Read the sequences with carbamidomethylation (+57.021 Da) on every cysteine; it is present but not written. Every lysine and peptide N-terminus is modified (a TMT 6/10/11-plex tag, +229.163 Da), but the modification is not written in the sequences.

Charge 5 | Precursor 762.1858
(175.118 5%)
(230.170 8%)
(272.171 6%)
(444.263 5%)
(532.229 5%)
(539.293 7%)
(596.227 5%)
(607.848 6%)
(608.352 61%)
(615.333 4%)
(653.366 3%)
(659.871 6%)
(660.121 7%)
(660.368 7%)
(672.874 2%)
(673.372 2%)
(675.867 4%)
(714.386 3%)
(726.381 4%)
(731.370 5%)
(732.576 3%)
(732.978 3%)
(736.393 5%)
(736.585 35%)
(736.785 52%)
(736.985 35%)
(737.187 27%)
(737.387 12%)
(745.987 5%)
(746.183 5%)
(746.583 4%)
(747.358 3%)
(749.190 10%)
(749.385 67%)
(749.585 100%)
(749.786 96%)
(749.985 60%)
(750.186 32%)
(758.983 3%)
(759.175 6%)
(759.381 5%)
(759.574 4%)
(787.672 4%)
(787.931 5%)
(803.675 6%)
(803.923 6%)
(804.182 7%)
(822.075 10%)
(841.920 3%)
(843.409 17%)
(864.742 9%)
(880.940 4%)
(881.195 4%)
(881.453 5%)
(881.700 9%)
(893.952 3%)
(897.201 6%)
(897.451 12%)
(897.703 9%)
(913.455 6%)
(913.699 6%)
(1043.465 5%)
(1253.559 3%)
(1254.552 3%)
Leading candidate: VDKGLEDERDGAQLM[Oxidation]KPNPGLEDM[Oxidation]CNR
ID confidence: 60%
Alternatives: -
Observed mass: 3805.893 Da
Identified fragments:
| m/z | ion |
|---|---|
| 175.118 | y1 |
| 596.227 | y4 |
| 864.742 | y20^3+ |
| 444.263 | b2 |
| 608.352 | b7^2+ |
| 672.874 | b8^2+ |
| 539.293 | b10^3+ |
| 532.229 | y4-64 |
| 1254.552 | y11-64 |
| 749.385 | prec-64^5+ |
| 230.170 | cleaved tag |
| 673.372 | b8^2+ M+1 |
| 749.585 | prec-64^5+ M+1 |
| 749.786 | prec-64^5+ M+2 |
| 749.985 | prec-64^5+ M+3 |

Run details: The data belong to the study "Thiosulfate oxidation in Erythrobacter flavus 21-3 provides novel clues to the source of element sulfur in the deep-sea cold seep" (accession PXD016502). The biological material was derived from Qipengyuania flava. Experimental condition: strain: 21-3; genome: CP032228; material: cells; genotype: wild type; medium: 2216E marine broth in artificial seawater. Proteolysis: trypsin. Instrument: Q Exactive Plus (fragmentation by HCD).